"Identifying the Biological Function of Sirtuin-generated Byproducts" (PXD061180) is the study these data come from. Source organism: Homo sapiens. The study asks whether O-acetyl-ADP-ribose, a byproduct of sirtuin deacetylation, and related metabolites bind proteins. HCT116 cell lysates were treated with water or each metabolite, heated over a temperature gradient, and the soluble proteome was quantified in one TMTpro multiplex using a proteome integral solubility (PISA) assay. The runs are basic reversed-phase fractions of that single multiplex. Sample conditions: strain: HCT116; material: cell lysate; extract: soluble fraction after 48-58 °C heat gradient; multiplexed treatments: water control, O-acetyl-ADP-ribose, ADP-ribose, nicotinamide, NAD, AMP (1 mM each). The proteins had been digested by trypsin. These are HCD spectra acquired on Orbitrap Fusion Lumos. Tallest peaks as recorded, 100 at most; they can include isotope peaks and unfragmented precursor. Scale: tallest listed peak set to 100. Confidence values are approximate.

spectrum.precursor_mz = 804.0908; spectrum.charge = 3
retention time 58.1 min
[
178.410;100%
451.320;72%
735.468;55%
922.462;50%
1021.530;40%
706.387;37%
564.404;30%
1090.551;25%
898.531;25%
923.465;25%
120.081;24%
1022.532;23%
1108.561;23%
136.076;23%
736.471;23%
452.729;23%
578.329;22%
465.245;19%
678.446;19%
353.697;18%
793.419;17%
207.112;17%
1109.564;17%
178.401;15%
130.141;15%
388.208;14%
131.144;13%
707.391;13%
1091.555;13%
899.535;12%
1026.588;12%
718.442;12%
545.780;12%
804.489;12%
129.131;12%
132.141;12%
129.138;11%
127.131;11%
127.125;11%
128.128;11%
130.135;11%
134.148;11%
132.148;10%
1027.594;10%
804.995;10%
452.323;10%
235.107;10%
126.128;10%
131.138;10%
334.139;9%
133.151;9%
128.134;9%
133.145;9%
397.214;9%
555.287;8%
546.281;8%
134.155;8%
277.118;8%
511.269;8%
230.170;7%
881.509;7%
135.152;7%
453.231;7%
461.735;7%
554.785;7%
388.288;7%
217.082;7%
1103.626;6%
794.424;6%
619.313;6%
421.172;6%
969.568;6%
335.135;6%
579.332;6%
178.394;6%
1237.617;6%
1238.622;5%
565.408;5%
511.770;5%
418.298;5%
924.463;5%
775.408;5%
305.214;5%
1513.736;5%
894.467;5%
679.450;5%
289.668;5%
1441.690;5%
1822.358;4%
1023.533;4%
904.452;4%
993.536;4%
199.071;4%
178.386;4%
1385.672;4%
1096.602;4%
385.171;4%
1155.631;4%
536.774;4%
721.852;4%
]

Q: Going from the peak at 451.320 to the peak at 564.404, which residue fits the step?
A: Between the peaks lies a gap of 113.084, matching leucine or isoleucine (L/I), for which the residue mass is 113.084.

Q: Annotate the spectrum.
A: 451.32 (y1+), 735.47 (y4+), 922.46 (b5+), 1021.53 (b6+), 706.39 (b3+), 564.40 (y2+), 1090.55 (b7-H2O+), 898.53 (y5+), 923.47 (b5+ isotope), 120.08 (Imm-F), 1022.53 (b6+ isotope), 1108.56 (b7+), 136.08 (Imm-Y), 736.47 (y4+ isotope), 578.33 (b2+), 465.25 (b1+), 678.45 (y3+), 793.42 (b4+), 207.11 (SF-CO internal), 1109.56 (b7+ isotope), 130.14 (reporter), 131.14 (reporter), 707.39 (b3+ isotope), 1091.56 (b7-H2O+ isotope), 899.54 (y5+ isotope), 1026.59 (y7+), 718.44 (y4-NH3+), 129.13 (reporter), 132.14 (reporter), 129.14 (reporter), 127.13 (reporter), 127.13 (reporter), 128.13 (reporter), 130.14 (reporter), 134.15 (reporter), 132.15 (reporter), 1027.59 (y7+ isotope), 452.32 (y1+ isotope), 235.11 (SF internal), 126.13 (reporter), 131.14 (reporter), 334.14 (FEG internal), 133.15 (reporter), 128.13 (reporter), 133.15 (reporter), 134.16 (reporter), 277.12 (FE internal), 881.51 (y5-NH3+), 135.15 (reporter), 217.08 (SE internal), 794.42 (b4+ isotope), 421.17 (SFEG internal), 969.57 (y6+), 335.14 (YGN internal), 579.33 (b2+ isotope), 1237.62 (b8-H2O+), 1238.62 (b8-H2O+ isotope), 565.41 (y2+ isotope), 924.46 (b5+ 2nd isotope), 775.41 (b4-H2O+), 305.21 (tag ion), 894.47 (a5+), 679.45 (y3+ isotope), 1441.69 (b10+), 1023.53 (b6+ 2nd isotope), 904.45 (b5-H2O+), 993.54 (a6+), 199.07 (SE-H2O internal), 1155.63 (y8+)

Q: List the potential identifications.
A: [TMTpro]-C[Carbamidomethyl]IQSEVSFEGAYGNLK[TMTpro] (99%)

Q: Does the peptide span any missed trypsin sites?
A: None.

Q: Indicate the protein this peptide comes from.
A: Nonsense-mediated mRNA decay factor SMG5 (SMG5, Q9UPR3), residues 238 to 253.

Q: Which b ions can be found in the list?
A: b1, b2, b3, b4, b5, b6, b7 and b10.

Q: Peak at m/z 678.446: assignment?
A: m/z 678.446 = y3+; the last 3 residues (NLK), charge 1+.